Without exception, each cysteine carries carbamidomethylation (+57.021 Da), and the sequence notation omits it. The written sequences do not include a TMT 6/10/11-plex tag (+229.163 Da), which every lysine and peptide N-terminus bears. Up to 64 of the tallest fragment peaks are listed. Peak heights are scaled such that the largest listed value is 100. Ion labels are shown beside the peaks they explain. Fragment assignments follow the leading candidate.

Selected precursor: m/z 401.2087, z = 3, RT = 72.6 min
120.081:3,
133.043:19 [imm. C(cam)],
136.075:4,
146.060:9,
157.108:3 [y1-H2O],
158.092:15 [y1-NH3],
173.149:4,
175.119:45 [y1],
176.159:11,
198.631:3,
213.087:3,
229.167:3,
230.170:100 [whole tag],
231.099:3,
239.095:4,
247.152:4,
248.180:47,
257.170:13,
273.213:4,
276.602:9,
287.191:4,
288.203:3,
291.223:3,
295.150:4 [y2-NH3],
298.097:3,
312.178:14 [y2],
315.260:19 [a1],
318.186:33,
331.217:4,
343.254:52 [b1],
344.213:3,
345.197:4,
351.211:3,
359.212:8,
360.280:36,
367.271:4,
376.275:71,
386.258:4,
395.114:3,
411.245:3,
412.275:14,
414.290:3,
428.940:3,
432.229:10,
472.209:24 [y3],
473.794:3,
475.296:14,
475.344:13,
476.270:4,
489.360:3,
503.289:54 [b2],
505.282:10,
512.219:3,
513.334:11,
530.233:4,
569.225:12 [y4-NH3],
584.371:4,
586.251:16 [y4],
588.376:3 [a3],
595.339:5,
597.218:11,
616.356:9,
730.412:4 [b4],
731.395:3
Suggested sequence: LCLNCHR - confident
Mods: only the fixed ones
Formula: C46[13C]4H85N16[15N]O13S2
Calculated mass: 1200.6059 Da
Share of listed intensity explained: 46%
Bond coverage: 6 of 6
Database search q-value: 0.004
Source protein: VWFA and cache domain-containing protein 1 (CACHD1, Q5VU97)
Measured neutral mass: 1200.604 Da
Order not shown by the fragments: none

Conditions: The sample under study is from Homo sapiens. Recorded for this sample: material: lung tissue; clinical group: never-smoker lung adenocarcinoma without EGFR or ALK alteration; extract: tryptic peptides, high-pH reversed-phase fraction, global proteome; fraction: 12. Cleavage enzyme: trypsin. How were the spectra acquired? On Q Exactive, using HCD.